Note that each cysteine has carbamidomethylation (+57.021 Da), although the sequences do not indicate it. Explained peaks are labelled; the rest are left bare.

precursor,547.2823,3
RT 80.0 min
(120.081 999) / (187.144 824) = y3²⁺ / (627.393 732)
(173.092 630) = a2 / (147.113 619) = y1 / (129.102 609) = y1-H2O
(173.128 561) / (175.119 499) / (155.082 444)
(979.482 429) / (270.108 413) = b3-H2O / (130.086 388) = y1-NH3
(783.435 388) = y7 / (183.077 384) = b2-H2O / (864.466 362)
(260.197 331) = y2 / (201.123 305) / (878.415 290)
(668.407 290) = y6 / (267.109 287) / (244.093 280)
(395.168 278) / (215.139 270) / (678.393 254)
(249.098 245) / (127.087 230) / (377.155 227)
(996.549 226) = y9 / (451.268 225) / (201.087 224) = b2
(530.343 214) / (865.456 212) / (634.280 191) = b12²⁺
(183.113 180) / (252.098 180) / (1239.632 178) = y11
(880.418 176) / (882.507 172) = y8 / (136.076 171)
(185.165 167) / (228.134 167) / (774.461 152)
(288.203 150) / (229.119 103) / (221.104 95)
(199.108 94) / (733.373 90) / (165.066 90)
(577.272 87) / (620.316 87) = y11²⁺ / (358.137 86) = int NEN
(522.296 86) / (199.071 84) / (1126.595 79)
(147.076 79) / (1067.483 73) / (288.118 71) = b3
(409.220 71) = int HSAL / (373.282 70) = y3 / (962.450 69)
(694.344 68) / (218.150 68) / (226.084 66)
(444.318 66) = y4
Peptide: [Acetyl]-ASSLNENVDHSALLK
ID confidence: high, 85%
Other possibilities: something unlisted (very low, 15%)
Mods: acetylation on the N-terminus | Monoisotopic mass: 1638.8213 Da | Matched intensity: 39% | Organism: Mus musculus | Residues the ladder does not order: A1-S2, N5-E6, H10-S11

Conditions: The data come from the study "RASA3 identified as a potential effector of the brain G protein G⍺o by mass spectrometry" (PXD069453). The biological source of the sample is Mus musculus. The digesting enzyme was trypsin. These are HCD spectra acquired on Q Exactive Plus.